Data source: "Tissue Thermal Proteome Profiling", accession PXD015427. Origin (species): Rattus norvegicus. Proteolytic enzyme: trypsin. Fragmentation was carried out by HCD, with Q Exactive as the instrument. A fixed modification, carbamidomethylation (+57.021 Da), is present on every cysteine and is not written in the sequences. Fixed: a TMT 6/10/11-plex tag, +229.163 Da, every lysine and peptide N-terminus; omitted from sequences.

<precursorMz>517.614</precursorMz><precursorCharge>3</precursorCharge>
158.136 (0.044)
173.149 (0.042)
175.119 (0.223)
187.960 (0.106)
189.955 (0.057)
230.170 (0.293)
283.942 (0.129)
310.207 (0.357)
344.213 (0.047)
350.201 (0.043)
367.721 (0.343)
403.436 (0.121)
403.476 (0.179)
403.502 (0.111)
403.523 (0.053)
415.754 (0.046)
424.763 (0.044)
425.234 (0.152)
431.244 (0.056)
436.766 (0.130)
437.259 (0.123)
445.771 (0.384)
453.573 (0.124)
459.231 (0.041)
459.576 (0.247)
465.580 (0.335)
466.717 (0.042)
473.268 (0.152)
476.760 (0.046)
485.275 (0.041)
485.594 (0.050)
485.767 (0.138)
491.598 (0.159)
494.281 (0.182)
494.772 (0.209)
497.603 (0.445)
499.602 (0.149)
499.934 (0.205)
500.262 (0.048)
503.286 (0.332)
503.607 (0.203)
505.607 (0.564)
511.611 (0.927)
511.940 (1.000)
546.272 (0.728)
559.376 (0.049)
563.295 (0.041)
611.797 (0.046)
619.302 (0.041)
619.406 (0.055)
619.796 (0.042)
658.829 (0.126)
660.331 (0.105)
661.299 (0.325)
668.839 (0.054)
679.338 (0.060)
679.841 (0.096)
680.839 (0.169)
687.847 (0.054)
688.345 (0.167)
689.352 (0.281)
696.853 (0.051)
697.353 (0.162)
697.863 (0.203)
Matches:
- NSDDRDSKR, 99%
Elemental formula: C56[13C]8H109N19[15N]2O23; Calculated mass: 1549.8214 Da; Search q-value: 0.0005; Protein match: Cyclin-dependent kinase 11B (Cdk11b, D4A3G2); Taxon: Rattus norvegicus; Neutral mass: 1549.820 Da
Peak assignments:
175.119  y1
230.170  whole tag
310.207  y3^2
344.213  b1
367.721  y4^2
431.244  b2
436.766  y5-H2O^2
437.259  y5-NH3^2
445.771  y5^2
466.717  b6^2
494.281  y6-H2O^2
494.772  y6-NH3^2
503.286  y6^2
511.611  precursor-H2O^3
511.940  precursor-NH3^3
546.272  b3
619.406  y3
661.299  b4